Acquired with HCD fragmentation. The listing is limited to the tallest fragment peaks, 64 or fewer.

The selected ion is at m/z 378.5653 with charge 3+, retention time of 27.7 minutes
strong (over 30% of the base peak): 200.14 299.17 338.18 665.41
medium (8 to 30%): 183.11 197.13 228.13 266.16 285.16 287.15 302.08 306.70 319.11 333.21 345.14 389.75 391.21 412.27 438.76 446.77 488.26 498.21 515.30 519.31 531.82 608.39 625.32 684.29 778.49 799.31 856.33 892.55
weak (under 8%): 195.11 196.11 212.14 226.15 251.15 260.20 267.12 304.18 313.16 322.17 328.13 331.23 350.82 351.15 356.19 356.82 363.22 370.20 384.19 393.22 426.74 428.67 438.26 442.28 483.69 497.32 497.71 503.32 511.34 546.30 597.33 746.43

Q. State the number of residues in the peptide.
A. A total of 11 residues.

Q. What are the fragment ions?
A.
412.27  y3
511.34  y4
608.39  y5
665.41  y6
333.21  y6 2+
778.49  y7
389.75  y7 2+
892.55  y8
446.77  y8 2+
503.32  y9 2+
531.82  y10 2+
356.19  b4
438.26  y8-NH3 2+
338.18  b4-H2O
285.16  int. GIN
391.21  int. GPVH

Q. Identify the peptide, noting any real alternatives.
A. AGINIGPVHKK
Posterior probability: 99%
Next best: none

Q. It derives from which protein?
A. Eukaryotic translation initiation factor 5B (EIF5B, O60841), residues 1006 to 1016.

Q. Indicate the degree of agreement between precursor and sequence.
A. m/z (calc) = 378.5645; error = +2.1 ppm.